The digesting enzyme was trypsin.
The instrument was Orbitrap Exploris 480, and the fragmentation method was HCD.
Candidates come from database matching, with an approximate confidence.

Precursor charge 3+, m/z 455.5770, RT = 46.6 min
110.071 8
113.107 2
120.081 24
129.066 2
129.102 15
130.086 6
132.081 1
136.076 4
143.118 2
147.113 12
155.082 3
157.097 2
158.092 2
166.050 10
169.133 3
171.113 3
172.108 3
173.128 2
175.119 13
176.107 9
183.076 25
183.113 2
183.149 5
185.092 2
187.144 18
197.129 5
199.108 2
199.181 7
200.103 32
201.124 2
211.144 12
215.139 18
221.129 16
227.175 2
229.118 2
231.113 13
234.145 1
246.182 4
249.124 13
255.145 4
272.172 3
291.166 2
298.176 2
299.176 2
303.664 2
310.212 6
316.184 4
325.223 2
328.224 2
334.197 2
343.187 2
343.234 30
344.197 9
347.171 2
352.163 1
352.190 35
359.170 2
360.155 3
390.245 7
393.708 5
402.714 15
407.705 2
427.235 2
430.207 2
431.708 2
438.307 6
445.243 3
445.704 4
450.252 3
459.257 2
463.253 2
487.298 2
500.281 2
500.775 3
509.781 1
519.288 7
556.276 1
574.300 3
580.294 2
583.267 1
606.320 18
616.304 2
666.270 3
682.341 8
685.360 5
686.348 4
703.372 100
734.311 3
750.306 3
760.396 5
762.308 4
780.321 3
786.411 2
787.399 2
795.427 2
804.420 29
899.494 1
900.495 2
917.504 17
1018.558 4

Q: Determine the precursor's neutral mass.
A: Taking the proton mass 1.00728 off the m/z and then multiplying by 3 gives 1363.709 Da.

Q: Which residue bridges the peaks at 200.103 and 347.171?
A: Spacing 147.068 -> phenylalanine (F), residue mass 147.068.

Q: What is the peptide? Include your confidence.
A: AQFTLTPSESKR
Confidence in the match: very strong
Not ruled out: none close

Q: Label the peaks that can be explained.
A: 703.372 is y6 | 352.190 is y6++ | 200.103 is b2 | 804.420 is y7 | 183.076 is b2-NH3 | 120.081 is immonium F | 187.144 is TL-CO internal | 606.320 is y5 | 215.139 is TL internal | 917.504 is y8 | 221.129 is FT-CO internal | 402.714 is y7++ | 175.119 is y1 | 231.113 is FT-H2O internal | 249.124 is FT internal | 390.245 is y3 | 519.288 is y4 | 393.708 is y7-H2O++ | 197.129 is TL-H2O internal | 685.360 is y6-H2O | 1018.558 is y9 | 316.184 is TLT internal | 686.348 is y6-NH3 | 450.252 is y8-H2O++ | 172.108 is a2 | 171.113 is TP-CO internal | 500.775 is y9-H2O++ | 298.176 is TLT-H2O internal | 343.187 is y6-H2O++ | 185.092 is PS internal | 347.171 is b3 | 463.253 is FTLT internal | 786.411 is y7-H2O | 199.108 is TP internal | 158.092 is y1-NH3 | 459.257 is y8++ | 303.664 is y5++ | 787.399 is y7-NH3 | 430.207 is b4-H2O | 157.097 is PS-CO internal | 900.495 is y8-H2O iso1 | 899.494 is y8-H2O | 509.781 is y9++

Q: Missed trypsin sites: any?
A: The sequence shows 1: after K11.

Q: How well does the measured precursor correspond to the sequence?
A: m/z calculated: 455.5771. Resulting error: -0.3 ppm.

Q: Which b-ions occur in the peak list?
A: b2 and b3.